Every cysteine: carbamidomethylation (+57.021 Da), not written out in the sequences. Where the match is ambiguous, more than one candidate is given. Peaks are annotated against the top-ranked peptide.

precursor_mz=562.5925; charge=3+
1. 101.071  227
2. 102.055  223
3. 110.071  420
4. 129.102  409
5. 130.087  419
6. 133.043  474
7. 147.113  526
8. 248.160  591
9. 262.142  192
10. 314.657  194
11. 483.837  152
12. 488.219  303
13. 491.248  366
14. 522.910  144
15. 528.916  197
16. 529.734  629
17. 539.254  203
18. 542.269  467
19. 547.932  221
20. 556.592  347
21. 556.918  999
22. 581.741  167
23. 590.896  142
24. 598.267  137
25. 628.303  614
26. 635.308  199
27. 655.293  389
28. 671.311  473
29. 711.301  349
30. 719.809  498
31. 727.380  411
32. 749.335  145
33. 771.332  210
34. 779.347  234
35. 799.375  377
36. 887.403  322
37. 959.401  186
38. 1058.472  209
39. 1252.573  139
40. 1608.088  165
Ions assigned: y1 147.113, y2 248.160, y4 491.248, y5 628.303, y5^2 314.657, y6 727.380, y7 887.403, b4 542.269, b5 671.311, b6 799.375, b7 959.401, b8 1058.472, b8^2 529.734, b9^2 598.267, b10^2 655.293, b11^2 719.809, y1-18 129.102, y1-17 130.087, b11-17^2 711.301, precursor-18^3 556.592, precursor-17^3 556.918, imm(Q) 101.071, imm(E) 102.055, imm(H) 110.071, imm(C(cam)) 133.043
Candidates, best first:
1. (+42.01)-NRTQEQCVHNETK (very strong)
Modified residues: acetylation on the N-terminus
Calculated monoisotopic mass: 1684.7587 Da
Explained intensity: 78%
Measured neutral mass: 1684.756 Da

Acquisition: Biological source: Homo sapiens. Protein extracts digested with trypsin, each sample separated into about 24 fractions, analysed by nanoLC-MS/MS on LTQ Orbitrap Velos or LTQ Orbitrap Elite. The protease here was trypsin. The peptide ions were fragmented by HCD.